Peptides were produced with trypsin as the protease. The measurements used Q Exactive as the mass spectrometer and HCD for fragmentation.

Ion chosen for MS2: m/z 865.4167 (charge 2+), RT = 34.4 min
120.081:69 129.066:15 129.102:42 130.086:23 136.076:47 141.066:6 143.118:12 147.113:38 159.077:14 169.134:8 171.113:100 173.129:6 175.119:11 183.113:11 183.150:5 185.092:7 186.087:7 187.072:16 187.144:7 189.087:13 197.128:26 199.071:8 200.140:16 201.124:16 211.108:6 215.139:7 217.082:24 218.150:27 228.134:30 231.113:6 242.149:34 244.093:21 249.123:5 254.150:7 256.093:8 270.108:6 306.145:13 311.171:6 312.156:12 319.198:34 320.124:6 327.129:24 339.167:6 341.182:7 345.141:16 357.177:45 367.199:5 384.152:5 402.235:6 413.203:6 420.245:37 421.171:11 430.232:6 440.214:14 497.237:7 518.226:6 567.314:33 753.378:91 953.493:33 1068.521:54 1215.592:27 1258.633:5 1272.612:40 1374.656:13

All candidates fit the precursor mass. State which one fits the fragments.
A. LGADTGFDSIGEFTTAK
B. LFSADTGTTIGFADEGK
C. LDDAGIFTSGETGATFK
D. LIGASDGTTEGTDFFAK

Answer: A, LGADTGFDSIGEFTTAK.

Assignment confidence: 99%
Interpreted peaks:
| m/z | ion |
|---|---|
| 120.081 | imm(F) |
| 129.066 | GA internal |
| 129.102 | y1-H2O |
| 130.086 | y1-NH3 |
| 141.066 | TG-H2O internal |
| 143.118 | a2 |
| 147.113 | y1 |
| 159.077 | TG internal |
| 171.113 | b2 |
| 187.072 | AD internal |
| 189.087 | DT-CO internal |
| 199.071 | DT-H2O internal |
| 200.140 | y2-H2O |
| 201.124 | y2-NH3 |
| 217.082 | DT internal |
| 218.150 | y2 |
| 231.113 | FT-H2O internal |
| 242.149 | b3 |
| 244.093 | GAD internal |
| 249.123 | FT internal |
| 306.145 | TGF internal |
| 319.198 | y3 |
| 320.124 | GFD internal |
| 339.167 | b4-H2O |
| 345.141 | GADT internal |
| 357.177 | b4 |
| 402.235 | y4-H2O |
| 420.245 | y4 |
| 421.171 | DTGF internal |
| 440.214 | b5-H2O |
| 497.237 | b6-H2O |
| 567.314 | y5 |
| 753.378 | y7 |
| 953.493 | y9 |
| 1068.521 | y10 |
| 1215.592 | y11 |
| 1272.612 | y12 |